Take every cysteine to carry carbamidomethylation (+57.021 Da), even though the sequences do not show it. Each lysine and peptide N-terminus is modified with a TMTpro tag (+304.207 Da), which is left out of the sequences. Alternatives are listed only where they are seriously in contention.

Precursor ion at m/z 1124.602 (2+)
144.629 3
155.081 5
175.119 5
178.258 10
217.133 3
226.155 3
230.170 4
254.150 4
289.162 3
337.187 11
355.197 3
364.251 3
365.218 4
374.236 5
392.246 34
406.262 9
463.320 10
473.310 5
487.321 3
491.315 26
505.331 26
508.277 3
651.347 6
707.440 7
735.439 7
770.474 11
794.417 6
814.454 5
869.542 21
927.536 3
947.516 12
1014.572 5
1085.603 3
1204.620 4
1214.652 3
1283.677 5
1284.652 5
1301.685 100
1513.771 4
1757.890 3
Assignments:
175.119 y(1)
794.417 y(7)
1301.685 y(12)
651.347 y(12)++
1513.771 y(14)
1757.890 y(16)
392.246 b(1)
491.315 b(2)
735.439 b(4)
947.516 b(6)
1283.677 y(12)-H2O
1284.652 y(12)-NH3
473.310 b(2)-H2O
364.251 a(1)
463.320 a(2)
707.440 a(4)
508.277 PPLAE internal
Sequences that fit:
- SVPFPDPPLAEISFSNAR: highly likely
Modifications: only the fixed ones; Calculated monoisotopic mass: 2247.1860 Da; Share of listed intensity explained: 62%; Protein match: Nascent polypeptide-associated complex subunit alpha, muscle-specific form (Naca, P70670); Position in protein: 647-664; Organism: Mus musculus
Probable second peptide in the scan: TVPPAVPGVTFLSGGQSEEEASLNLNAINR, 3+, precursor 1124.60. Ions: y(2) 289.162, b(2) 505.331, b(5) 770.474, y(7) 814.454, b(6) 869.542, y(8) 927.536, y(9) 1014.572, y(10) 1085.603, y(11) 1214.652

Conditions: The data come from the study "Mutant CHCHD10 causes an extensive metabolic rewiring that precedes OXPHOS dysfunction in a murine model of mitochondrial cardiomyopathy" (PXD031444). The origin of the sample is Mus musculus. Sample conditions: material: heart. The digesting enzyme was trypsin. Spectra were acquired by HCD fragmentation; the instrument was Orbitrap Fusion Lumos.